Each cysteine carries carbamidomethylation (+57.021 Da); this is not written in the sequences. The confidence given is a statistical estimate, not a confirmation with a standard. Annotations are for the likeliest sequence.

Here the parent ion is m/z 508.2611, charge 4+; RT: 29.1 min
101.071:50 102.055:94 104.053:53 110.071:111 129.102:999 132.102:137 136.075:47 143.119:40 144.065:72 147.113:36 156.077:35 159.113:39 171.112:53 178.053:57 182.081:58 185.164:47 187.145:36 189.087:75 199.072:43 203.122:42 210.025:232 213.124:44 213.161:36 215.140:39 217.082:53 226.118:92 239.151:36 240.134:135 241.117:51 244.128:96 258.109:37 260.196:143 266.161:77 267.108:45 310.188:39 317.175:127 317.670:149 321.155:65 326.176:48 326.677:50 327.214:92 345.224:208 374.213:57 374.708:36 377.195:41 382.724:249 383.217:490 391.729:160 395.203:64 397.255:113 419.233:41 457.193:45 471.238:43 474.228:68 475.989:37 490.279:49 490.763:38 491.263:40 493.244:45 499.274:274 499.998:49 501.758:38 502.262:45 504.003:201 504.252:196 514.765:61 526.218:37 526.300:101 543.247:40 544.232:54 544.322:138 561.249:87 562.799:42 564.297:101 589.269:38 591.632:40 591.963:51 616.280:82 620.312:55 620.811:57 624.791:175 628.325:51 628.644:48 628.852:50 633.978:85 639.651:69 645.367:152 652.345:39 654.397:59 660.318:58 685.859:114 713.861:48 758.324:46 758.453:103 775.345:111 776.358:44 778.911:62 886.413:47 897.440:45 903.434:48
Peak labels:
m/z 383.217: y6-NH3^2
m/z 382.724: y6-H2O^2
m/z 504.003: prec-NH3^4
m/z 504.252: prec-NH3^4 isotope
m/z 624.791: b11^2
m/z 391.729: y6^2
m/z 260.196: y2
m/z 132.102: y1
m/z 240.134: b2-H2O
m/z 685.859: y11^2
m/z 397.255: y3
m/z 110.071: imm H
m/z 775.345: b7
m/z 564.297: y9^2
m/z 526.300: y4
m/z 102.055: imm E
m/z 561.249: b5
m/z 616.280: b11-NH3^2
m/z 395.203: int KEH
m/z 778.911: y13^2
m/z 514.765: y8^2
m/z 654.397: y5
m/z 660.318: b6
m/z 104.053: imm M
m/z 591.963: y15^3 isotope
m/z 241.117: b2-NH3
m/z 101.071: imm Q
m/z 903.434: b8
m/z 886.413: b8-NH3
m/z 758.324: b7-NH3
m/z 493.244: b9-NH3^2
m/z 502.262: b9^2 isotope
m/z 457.193: b4-NH3
m/z 377.195: int KEH-H2O
m/z 419.233: y10^3
m/z 543.247: b5-H2O
m/z 591.632: y15^3
m/z 501.758: b9^2
Interpretation: KESESVDKVMDQKEHKL (confidence 99%)
Mods: none | Calculated mass: 2029.0150 Da | Matched intensity: 43% | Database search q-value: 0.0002 | Species: Homo sapiens | Neutral mass: 2029.015 Da

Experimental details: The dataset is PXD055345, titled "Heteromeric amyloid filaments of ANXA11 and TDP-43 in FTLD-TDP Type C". The sample is from Homo sapiens. Sample details: material: prefrontal cortex, sarkosyl-insoluble filament extract; clinical group: FTLD-TDP type C; extract: sarkosyl-insoluble, chymotrypsin digest; fraction: 1. The proteins underwent chymotrypsin digestion. Spectra from Q Exactive Plus, fragmentation method HCD.